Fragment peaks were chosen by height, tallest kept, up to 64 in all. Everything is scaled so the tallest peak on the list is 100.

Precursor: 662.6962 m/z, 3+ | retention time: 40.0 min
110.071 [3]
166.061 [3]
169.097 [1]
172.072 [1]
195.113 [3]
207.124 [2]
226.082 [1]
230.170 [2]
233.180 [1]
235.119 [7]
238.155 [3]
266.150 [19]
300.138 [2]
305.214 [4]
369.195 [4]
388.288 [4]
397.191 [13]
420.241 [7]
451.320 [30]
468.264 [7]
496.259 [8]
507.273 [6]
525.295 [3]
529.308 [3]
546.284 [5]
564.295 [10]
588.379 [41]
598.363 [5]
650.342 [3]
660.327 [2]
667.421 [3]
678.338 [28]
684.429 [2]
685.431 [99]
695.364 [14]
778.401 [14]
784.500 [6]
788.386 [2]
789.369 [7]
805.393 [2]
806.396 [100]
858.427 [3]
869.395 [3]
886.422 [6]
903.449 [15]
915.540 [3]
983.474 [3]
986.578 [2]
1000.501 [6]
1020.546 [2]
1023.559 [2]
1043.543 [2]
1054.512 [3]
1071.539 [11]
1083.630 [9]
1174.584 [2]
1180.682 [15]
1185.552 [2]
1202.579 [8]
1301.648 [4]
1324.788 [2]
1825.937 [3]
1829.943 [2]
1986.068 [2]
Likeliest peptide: [+304.2071]-DSGNQPPAMVPHK[+304.2071], probability 0.99
Mods: a TMTpro tag on the N-terminus and a TMTpro tag on K13
Theoretical neutral mass: 1985.0650 Da
Precursor error: +0.9 ppm
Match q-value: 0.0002
Organism: Rattus norvegicus
Annotated peaks:
110.071 [3] imm. H
166.061 [3] ?
169.097 [1] PA internal
172.072 [1] GN internal
195.113 [3] PP internal
207.124 [2] PH-28 internal
226.082 [1] ?
230.170 [2] ?
233.180 [1] ?
235.119 [7] PH internal
238.155 [3] ?
266.150 [19] PPA internal
300.138 [2] PAM internal
305.214 [4] cleaved tag
369.195 [4] ?
388.288 [4] ?
397.191 [13] PPAM internal
420.241 [7] b1
451.320 [30] y1
468.264 [7] ?
496.259 [8] PPAMV internal
507.273 [6] b2
525.295 [3] ?
529.308 [3] ?
546.284 [5] b3-18
564.295 [10] b3
588.379 [41] y2
598.363 [5] ?
650.342 [3] a4
660.327 [2] b4-18
667.421 [3] y3-18
678.338 [28] b4
684.429 [2] ?
685.431 [99] y3
695.364 [14] ?
778.401 [14] a5
784.500 [6] y4
788.386 [2] b5-18
789.369 [7] b5-17
805.393 [2] ?
806.396 [100] b5
858.427 [3] ?
869.395 [3] ?
886.422 [6] b6-17
903.449 [15] b6
915.540 [3] y5
983.474 [3] b7-17
986.578 [2] y6
1000.501 [6] b7
1020.546 [2] ?
1023.559 [2] ?
1043.543 [2] a8
1054.512 [3] b8-17
1071.539 [11] b8
1083.630 [9] y7
1174.584 [2] a9
1180.682 [15] y8
1185.552 [2] b9-17
1202.579 [8] b9
1301.648 [4] b10
1324.788 [2] ?
1825.937 [3] ?
1829.943 [2] ?
1986.068 [2] p

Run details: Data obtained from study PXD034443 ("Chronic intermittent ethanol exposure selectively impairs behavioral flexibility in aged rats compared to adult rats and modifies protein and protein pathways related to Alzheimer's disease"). In terms of species, the sample is from Rattus norvegicus. Recorded for this sample: material: hippocampus; time: aged (70 weeks old at start); tmt mix: ethanol gavage and water gavage rats; fraction: 1. The proteins were cleaved with trypsin. What were the spectra measured on? Q Exactive HF.